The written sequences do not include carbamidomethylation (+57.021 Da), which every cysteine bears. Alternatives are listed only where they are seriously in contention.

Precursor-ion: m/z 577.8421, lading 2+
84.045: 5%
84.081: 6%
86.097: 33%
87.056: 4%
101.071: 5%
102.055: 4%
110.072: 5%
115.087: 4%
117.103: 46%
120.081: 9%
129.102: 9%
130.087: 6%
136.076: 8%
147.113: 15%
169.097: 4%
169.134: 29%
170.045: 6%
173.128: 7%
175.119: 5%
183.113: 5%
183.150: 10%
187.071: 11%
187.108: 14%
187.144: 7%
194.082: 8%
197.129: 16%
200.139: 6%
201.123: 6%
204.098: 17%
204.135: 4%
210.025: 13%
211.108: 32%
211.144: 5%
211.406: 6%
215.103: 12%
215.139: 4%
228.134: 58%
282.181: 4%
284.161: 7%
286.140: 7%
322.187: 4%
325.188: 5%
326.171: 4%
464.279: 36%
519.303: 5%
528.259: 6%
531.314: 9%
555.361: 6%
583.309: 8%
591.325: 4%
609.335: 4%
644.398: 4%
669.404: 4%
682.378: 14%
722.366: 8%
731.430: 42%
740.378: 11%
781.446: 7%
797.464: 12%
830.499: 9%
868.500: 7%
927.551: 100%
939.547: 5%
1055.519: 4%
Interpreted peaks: 147.113 y1, 531.314 y5, 644.398 y6, 731.430 y7, 830.499 y8, 927.551 y9, 464.279 y9 2+, 228.134 b2, 325.188 b3, 129.102 y1-H2O, 130.087 y1-NH3, 519.303 y10-H2O 2+, 211.108 b2-NH3, 200.139 a2, 169.097 int. VS-H2O, 169.134 int. PV-CO, 173.128 int. SL-CO, 183.113 int. SL-H2O, 187.071 int. GE, 187.108 int. VS, 197.129 int. PV, 201.123 int. SL, 284.161 int. PVS, 286.140 int. GEV, 583.309 int. PVSLGE, 84.045 E-H2O immonium, 84.081 K-NH3 immonium, 86.097 L/I immonium, 101.071 Q immonium, 102.055 E immonium
Top candidate: VQPVSLGEVVK
Confidence: near certain
Other candidates: none found
PTMs: none | Elemental formula: C52H91N13O16 | Calculated mass: 1153.6707 Da | Explained intensity: 65% | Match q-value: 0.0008 | Neutral mass: 1153.670 Da | Termini: one end was not made by the enzyme | Residues the ladder does not order: V1-Q2, G7-V10

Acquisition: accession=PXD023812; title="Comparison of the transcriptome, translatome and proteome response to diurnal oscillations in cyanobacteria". Sample: Synechocystis sp. PCC 6803 substr. GT-I. Protein cleavage by trypsin. Instrument: Q Exactive HF; fragmentation: HCD.